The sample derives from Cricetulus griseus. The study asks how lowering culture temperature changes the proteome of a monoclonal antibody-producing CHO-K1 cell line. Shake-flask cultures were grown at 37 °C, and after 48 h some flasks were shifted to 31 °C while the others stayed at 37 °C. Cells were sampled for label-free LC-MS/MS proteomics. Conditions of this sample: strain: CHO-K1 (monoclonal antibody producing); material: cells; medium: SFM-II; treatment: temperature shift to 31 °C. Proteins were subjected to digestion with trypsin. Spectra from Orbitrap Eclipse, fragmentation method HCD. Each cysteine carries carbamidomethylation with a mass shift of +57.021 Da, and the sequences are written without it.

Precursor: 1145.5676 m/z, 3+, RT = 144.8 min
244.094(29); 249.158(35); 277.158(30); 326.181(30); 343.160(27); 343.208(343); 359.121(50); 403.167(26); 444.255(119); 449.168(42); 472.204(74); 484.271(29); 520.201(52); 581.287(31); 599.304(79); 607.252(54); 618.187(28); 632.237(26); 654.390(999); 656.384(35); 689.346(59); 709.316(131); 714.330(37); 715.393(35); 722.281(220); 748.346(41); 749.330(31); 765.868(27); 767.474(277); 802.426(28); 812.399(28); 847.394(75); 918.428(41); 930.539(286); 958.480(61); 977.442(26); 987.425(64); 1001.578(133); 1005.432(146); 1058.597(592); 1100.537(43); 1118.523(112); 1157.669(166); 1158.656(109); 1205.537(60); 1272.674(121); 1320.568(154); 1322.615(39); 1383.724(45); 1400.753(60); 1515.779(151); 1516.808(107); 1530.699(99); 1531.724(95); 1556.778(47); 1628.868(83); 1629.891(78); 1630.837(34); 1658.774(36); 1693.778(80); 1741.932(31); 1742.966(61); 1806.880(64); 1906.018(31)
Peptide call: MAAEGFDPSVLSDPLYILDQDVGAYLPLTPAR
Estimated confidence: 99%
Monoisotopic mass: 3433.7116 Da | Precursor error: -8.9 ppm | Explained intensity: 76% | Bond coverage: 21 of 31 | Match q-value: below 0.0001 | Source protein: long-chain-fatty-acid--CoA ligase (Slc27a3, G3HC13) | Location: 627-658 | Neutral mass: 3433.681 Da | Stretches of unproven order: M1-E4, G5-F6, P8-V10, P14-L15, P27-L28, P30-R32
What each peak is:
244.094(29) int(DQ); 249.158(35) unknown; 277.158(30) unknown; 326.181(30) y3-NH3+; 343.160(27) int(QDV); 343.208(343) y3+; 359.121(50) int(DQD); 403.167(26) b4+; 444.255(119) y4+; 449.168(42) int(EGFD); 472.204(74) int(LDQD); 484.271(29) unknown; 520.201(52) unknown; 581.287(31) unknown; 599.304(79) int(PSVLSD); 607.252(54) b6+; 618.187(28) unknown; 632.237(26) unknown; 654.390(999) y6+; 656.384(35) unknown; 689.346(59) unknown; 709.316(131) unknown; 714.330(37) unknown; 715.393(35) unknown; 722.281(220) b7+; 748.346(41) unknown; 749.330(31) unknown; 765.868(27) unknown; 767.474(277) y7+; 802.426(28) unknown; 812.399(28) unknown; 847.394(75) unknown; 918.428(41) unknown; 930.539(286) y8+; 958.480(61) unknown; 977.442(26) a10+; 987.425(64) b10-H2O+; 1001.578(133) y9+; 1005.432(146) b10+; 1058.597(592) y10+; 1100.537(43) unknown; 1118.523(112) b11+; 1157.669(166) y11+; 1158.656(109) unknown; 1205.537(60) b12+; 1272.674(121) y12+; 1320.568(154) b13+; 1322.615(39) unknown; 1383.724(45) y13-NH3+; 1400.753(60) y13+; 1515.779(151) y14+; 1516.808(107) unknown; 1530.699(99) b15+; 1531.724(95) unknown; 1556.778(47) unknown; 1628.868(83) y15+; 1629.891(78) unknown; 1630.837(34) unknown; 1658.774(36) unknown; 1693.778(80) b16+; 1741.932(31) y16+; 1742.966(61) unknown; 1806.880(64) b17+; 1906.018(31) unknown